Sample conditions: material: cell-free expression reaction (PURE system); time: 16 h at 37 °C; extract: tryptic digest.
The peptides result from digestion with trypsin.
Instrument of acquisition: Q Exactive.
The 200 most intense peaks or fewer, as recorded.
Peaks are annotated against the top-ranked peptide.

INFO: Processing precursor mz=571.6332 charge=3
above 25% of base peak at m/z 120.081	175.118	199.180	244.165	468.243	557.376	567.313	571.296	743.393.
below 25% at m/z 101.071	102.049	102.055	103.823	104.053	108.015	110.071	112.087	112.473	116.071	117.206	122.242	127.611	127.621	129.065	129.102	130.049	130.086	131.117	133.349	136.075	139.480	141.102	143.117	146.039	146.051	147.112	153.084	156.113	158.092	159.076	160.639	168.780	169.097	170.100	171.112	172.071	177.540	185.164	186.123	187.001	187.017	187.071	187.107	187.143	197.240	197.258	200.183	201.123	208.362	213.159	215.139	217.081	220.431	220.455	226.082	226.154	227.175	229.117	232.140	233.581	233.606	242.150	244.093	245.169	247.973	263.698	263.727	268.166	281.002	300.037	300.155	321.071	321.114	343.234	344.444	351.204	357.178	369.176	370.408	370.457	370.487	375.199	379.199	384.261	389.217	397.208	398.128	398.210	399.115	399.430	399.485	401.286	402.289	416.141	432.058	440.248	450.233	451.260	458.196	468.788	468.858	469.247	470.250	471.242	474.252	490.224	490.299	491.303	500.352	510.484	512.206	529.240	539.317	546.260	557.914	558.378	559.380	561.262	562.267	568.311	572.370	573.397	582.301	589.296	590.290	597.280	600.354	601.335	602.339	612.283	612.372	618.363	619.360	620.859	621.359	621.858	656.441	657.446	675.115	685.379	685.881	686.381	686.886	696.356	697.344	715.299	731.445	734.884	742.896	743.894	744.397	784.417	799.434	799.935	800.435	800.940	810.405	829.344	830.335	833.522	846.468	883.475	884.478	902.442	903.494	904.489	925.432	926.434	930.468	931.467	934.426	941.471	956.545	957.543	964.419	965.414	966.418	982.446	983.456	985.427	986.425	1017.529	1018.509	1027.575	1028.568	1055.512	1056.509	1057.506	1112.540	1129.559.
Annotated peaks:
y1	147.112
y2	244.165
y3	343.234
y4	490.299
y5	618.363
y6	731.445
y7	846.468
y8	903.494
y9	1017.529
b2	169.097
b3	268.166
b4	397.208
b5	468.243
b6	567.313
b7	696.356
b8	810.405
b10	982.446
y1-H2O	129.102
y1-NH3	130.086
y2-H2O	226.154
y5-NH3	601.335
y10-NH3	1129.559
b4-H2O	379.199
b5-H2O	450.233
b10-NH3	965.414
a2	141.102
a5	440.248
a6	539.317
internal AVE	300.155
internal DIQ	357.178
internal IQF	389.217
internal ENGD	416.141
Imm-Q	101.071
Imm-E	102.055
Imm-F	120.081
b2 13C	170.100
y2 13C	245.169
b4 13C	398.210
b5 13C	469.247
b5 13C2	470.250
y4 13C	491.303
b6 13C	568.311
y5-NH3 13C	602.339
b10-NH3 13C	966.418
b10 13C	983.456
ID: PAVEAVENGDIQFVPK
Confidence: 99%
Alternative assignments: none in contention
Elemental formula: C77H121N19O25 | Theoretical neutral mass: 1711.8781 Da | Precursor error: -0.2 ppm | Share of listed intensity explained: 33% | Cleavages seen: 14 of 15 | Precursor neutral mass: 1711.878 Da | Order taken from the database: P1-A2